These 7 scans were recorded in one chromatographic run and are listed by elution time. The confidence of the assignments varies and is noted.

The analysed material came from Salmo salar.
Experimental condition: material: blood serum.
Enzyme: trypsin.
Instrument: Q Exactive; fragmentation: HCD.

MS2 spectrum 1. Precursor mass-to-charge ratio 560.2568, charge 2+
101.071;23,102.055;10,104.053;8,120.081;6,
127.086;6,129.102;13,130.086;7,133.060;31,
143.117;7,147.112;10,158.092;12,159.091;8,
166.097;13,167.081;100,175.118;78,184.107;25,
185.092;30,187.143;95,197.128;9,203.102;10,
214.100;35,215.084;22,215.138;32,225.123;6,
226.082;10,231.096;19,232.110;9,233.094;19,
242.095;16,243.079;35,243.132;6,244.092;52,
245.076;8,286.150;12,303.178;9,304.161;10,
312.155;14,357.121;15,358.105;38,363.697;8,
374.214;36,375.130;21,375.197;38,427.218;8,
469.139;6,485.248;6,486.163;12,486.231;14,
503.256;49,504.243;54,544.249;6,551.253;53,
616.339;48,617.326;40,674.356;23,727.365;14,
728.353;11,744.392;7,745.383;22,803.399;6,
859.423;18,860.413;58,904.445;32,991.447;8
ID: QMDQ(+0.98)LEAQR
Estimated probability: 85%
Other contenders: QMDQLEAQ(+0.98)R (10%)
The doubt is over which residue is modified.
Chemical formula: C44H74N14O18S
Error: -3.2 ppm
Share of listed intensity explained: 45%
Source protein: Fibrinogen alpha chain (LOC106578169, A0A1S3N9Y0)
Peak annotations under the best match:
mz,ion
175.12,y1 +R
303.18,y2 +Q
374.21,y3 +A
503.26,y4 +E
616.34,y5 +L
745.38,y6 +Q(+0.98)
860.41,y7 +D
991.45,y8 +M
375.13,b3 +QMD
158.09,y1-NH3
286.15,y2-NH3
485.25,y4-H2O
486.23,y4-NH3
727.37,y6-H2O
728.35,y6-NH3
242.10,b2-H2O
243.08,b2-NH3
357.12,b3-H2O
358.11,b3-NH3
486.16,b4-H2O
101.07,a1
232.11,a2
551.25,precursor-H2O 2+
215.14,internal Q(+0.98)L-CO
243.13,internal Q(+0.98)L
245.08,internal DQ(+0.98)
102.06,imm. E
104.05,imm. M

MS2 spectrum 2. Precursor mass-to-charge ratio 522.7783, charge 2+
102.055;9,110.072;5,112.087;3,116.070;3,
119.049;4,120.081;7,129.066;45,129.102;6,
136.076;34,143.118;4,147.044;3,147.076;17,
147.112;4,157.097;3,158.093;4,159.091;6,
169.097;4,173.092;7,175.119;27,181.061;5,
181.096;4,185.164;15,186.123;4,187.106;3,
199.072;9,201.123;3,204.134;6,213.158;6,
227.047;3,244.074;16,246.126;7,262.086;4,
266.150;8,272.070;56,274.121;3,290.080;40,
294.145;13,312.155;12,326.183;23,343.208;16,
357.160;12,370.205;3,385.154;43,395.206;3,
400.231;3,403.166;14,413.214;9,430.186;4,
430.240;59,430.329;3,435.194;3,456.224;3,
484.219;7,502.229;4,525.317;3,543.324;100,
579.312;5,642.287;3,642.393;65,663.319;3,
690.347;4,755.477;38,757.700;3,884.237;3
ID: EC(+57.02)LVISPAR
Estimated probability: 99%
Other contenders: none found
Chemical formula: C44H77N13O14S
Error: -1.3 ppm
Share of listed intensity explained: 66%
Termini: one end was not made by the enzyme
Peak annotations:
mz,ion
175.12,y1 +R
343.21,y3 +PA
430.24,y4 +S
543.32,y5 +I
642.39,y6 +V
755.48,y7 +L
290.08,b2 +EC(+57.02)
403.17,b3 +L
502.23,b4 +V
158.09,y1-NH3
326.18,y3-NH3
413.21,y4-NH3
525.32,y5-H2O
272.07,b2-H2O
385.15,b3-H2O
484.22,b4-H2O
102.06,a1
262.09,a2
169.10,internal PA
185.16,internal LV-CO
201.12,internal IS
213.16,internal LV
246.13,internal C(+57.02)L-CO
274.12,internal C(+57.02)L
112.09,imm. R-NH3

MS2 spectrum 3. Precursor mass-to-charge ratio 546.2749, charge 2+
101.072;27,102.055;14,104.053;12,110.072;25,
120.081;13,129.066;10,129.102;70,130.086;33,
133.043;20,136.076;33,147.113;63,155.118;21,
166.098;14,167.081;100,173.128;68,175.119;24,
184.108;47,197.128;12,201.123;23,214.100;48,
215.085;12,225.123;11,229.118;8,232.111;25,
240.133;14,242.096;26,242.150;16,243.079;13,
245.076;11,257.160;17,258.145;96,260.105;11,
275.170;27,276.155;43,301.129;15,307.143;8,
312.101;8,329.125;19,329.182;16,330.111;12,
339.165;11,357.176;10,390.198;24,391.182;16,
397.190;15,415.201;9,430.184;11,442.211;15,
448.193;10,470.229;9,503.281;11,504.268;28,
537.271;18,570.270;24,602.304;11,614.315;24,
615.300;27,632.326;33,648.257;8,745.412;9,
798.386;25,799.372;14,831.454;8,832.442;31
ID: QMSIQLDQ(+0.98)K
Estimated probability: 85%
Other contenders: QMSIQ(+0.98)LDQK (5%)
The doubt is over which residue is modified.
Chemical formula: C45H78N12O17S
Error: +2.2 ppm
Share of listed intensity explained: 50%
Peak annotations under the best match:
mz,ion
147.11,y1 +K
276.16,y2 +Q(+0.98)
391.18,y3 +D
504.27,y4 +L
632.33,y5 +Q
745.41,y6 +I
832.44,y7 +S
260.11,b2 +QM
129.10,y1-H2O
130.09,y1-NH3
258.15,y2-H2O
614.32,y5-H2O
615.30,y5-NH3
242.10,b2-H2O
243.08,b2-NH3
329.13,b3-H2O
330.11,b3-NH3
442.21,b4-H2O
570.27,b5-H2O
798.39,b7-H2O
799.37,b7-NH3
101.07,a1
232.11,a2
537.27,precursor-H2O 2+
329.18,internal SIQ
357.18,internal QLD
104.05,imm. M

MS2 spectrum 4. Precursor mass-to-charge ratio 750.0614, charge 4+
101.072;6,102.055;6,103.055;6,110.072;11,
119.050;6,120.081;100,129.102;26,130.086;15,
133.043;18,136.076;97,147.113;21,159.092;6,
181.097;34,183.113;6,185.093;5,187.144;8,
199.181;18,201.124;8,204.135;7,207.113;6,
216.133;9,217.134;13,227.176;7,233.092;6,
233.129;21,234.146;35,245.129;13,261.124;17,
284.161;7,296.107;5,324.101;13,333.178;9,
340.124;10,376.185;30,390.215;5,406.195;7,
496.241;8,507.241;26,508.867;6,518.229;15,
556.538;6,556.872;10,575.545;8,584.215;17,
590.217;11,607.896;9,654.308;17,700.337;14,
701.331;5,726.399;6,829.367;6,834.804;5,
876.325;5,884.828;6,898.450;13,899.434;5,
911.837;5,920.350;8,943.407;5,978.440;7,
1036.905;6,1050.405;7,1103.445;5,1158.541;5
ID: YC(+57.02)TTLQYSDASSHDTAPYFPFTGDSK plus a potassium ion in place of a proton (+37.956 Da), site not determined
Estimated probability: 40%
Other contenders: none found
Peak annotations:
mz,ion
147.11,y1 +K
234.15,y2 +S
406.20,y4 +GD
507.24,y5 +T
654.31,y6 +F
376.19,y7 2+ +P
1158.54,y10 +PYF
324.10,b2 +YC(+57.02)
884.83,b15 2+
920.35,b16 2+ +A
1050.41,b18 2+ +PY
129.10,y1-H2O
130.09,y1-NH3
216.13,y2-H2O
876.33,b15-NH3 2+
911.84,b16-NH3 2+
296.11,a2
217.13,internal FP-CO
233.13,internal PY-CO
245.13,internal FP
261.12,internal PY
340.12,internal SHD
101.07,imm. Q
110.07,imm. H
120.08,imm. F
133.04,imm. C(cam)
136.08,imm. Y

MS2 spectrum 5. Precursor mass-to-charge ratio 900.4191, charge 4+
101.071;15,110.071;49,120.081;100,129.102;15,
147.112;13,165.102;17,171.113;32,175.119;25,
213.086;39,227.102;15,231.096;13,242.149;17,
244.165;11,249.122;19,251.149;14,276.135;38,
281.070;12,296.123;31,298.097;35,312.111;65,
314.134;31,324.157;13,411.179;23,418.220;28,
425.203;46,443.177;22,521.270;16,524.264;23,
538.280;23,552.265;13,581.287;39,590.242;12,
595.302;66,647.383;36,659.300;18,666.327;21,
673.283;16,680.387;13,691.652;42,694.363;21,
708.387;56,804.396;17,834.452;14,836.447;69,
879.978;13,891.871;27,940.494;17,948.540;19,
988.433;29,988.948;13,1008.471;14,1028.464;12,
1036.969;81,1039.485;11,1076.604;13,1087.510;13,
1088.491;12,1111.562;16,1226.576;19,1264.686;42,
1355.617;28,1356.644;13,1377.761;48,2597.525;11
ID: HC(+57.02)ILAIQPDTEFTPPELDASSFH(+57.02)MGPELC(+57.02)TK
Estimated probability: 25%
Other contenders: none found
Peak annotations:
mz,ion
147.11,y1 +K
521.27,y4 +LC(+57.02)T
804.40,y7 +GPE
988.43,y17 2+
659.30,y17 3+
1036.97,y18 2+ +P
691.65,y18 3+
1087.51,y19 2+ +T
298.10,b2 +HC(+57.02)
411.18,b3 +I
524.26,b4 +L
595.30,b5 +A
708.39,b6 +I
836.45,b7 +Q
1039.49,b18 2+
129.10,y1-H2O
1028.46,y18-NH3 2+
1226.58,b22-H2O 2+
680.39,a6
213.09,internal PD
227.10,internal PE
231.10,internal TE
242.15,internal IQ
249.12,internal FT
296.12,internal PDT-H2O
314.13,internal PDT
324.16,internal PPE
425.20,internal TPPE
443.18,internal PDTE
552.27,internal PPELD
590.24,internal PDTEF
101.07,imm. Q
110.07,imm. H
120.08,imm. F

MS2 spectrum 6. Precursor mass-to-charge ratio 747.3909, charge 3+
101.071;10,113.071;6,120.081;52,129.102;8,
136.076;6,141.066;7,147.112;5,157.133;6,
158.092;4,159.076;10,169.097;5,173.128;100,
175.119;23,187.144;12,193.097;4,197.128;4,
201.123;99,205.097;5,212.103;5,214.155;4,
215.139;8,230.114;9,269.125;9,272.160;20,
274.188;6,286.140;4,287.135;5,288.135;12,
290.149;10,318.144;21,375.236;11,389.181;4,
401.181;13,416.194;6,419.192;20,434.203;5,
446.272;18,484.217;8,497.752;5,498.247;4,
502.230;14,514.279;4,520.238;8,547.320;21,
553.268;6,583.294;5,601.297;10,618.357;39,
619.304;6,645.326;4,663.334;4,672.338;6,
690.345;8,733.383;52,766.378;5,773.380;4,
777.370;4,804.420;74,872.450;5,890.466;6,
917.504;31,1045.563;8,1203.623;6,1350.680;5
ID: no reliable match

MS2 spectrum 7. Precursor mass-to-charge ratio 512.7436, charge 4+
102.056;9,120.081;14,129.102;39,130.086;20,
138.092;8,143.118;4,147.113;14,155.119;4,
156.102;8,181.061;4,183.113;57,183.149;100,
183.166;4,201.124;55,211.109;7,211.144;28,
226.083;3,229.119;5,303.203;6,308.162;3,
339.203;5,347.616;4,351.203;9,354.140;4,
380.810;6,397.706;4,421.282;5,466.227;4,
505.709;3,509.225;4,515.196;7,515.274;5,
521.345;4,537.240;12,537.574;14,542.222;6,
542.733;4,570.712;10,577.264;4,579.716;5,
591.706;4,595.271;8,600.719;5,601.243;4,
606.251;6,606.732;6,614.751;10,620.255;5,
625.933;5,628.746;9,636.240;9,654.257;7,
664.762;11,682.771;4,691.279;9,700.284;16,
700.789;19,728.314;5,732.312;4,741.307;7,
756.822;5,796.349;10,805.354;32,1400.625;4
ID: EVPLPIAGIEAGMC(+57.02)GPDGVK with a calcium ion in place of two protons (+37.947 Da) (unlocalised)
Estimated probability: 40%
Other contenders: none found
Peak annotations:
mz,ion
147.11,y1 +K
303.20,y3 +GV
515.20,y10 2+
579.72,y11 2+ +E
664.76,y13 2+ +GI
700.28,y14 2+ +A
756.82,y15 2+ +I
805.35,y16 2+ +P
229.12,b2 +EV
129.10,y1-H2O
130.09,y1-NH3
570.71,y11-H2O 2+
691.28,y14-H2O 2+
796.35,y16-H2O 2+
211.11,b2-H2O
308.16,b3-H2O
102.06,a1
201.12,a2
339.20,internal PIAG
421.28,internal PLPI
700.79,y14 2+ iso1